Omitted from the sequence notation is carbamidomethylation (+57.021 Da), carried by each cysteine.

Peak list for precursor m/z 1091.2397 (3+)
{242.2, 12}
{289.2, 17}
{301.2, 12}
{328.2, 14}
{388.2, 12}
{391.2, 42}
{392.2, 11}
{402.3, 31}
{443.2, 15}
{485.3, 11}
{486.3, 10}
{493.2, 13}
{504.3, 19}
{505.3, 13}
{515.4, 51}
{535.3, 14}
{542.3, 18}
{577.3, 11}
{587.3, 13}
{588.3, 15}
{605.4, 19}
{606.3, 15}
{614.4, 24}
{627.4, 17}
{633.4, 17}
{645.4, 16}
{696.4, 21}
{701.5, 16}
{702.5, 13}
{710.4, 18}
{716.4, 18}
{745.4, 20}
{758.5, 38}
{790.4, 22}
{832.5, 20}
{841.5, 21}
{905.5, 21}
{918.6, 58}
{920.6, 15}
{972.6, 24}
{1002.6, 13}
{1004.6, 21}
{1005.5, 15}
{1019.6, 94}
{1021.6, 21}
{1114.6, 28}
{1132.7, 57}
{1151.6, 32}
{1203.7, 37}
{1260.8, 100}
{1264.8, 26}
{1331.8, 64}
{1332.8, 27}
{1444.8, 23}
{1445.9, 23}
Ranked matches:
1. NLYLTGQDVFLCGFAGALAGALTCGSVLLNR (very high, 99%)
Mods: only the fixed ones | Molecular formula: C145H231N39O43S2 | Backbone bonds with an ion: 20 of 30 | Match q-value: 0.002 | Residues the ladder does not order: N1-Y3, G6-Q7, V9-F10, C12-A17, N30-R31
Annotated peaks: 289.2 [y2], 391.2 [b3], 392.2 [b3 isotope], 402.3 [y3], 504.3 [b4], 515.4 [y4], 577.3 [a5], 587.3 [b5-H2O], 588.3 [b5-NH3], 605.4 [b5], 614.4 [y5], 645.4 [b6-NH3], 701.5 [y6], 758.5 [y7], 790.4 [b7], 841.5 [b15-H2O^2], 905.5 [b8], 918.6 [y8], 1002.6 [y9-NH3], 1004.6 [b9 or y20^2], 1019.6 [y9], 1114.6 [y10-H2O], 1132.7 [y10], 1151.6 [b10], 1203.7 [y11], 1260.8 [y12], 1264.8 [b11], 1331.8 [y13], 1332.8 [y13 isotope], 1444.8 [y14], 1445.9 [y14 isotope]

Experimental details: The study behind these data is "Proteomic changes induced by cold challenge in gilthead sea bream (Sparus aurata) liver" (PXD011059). The sample material stems from Sparus aurata. Proteins were proteolysed with trypsin. Instrument: Q-Tof Ultima. Fragment tolerance: 0.5 m/z.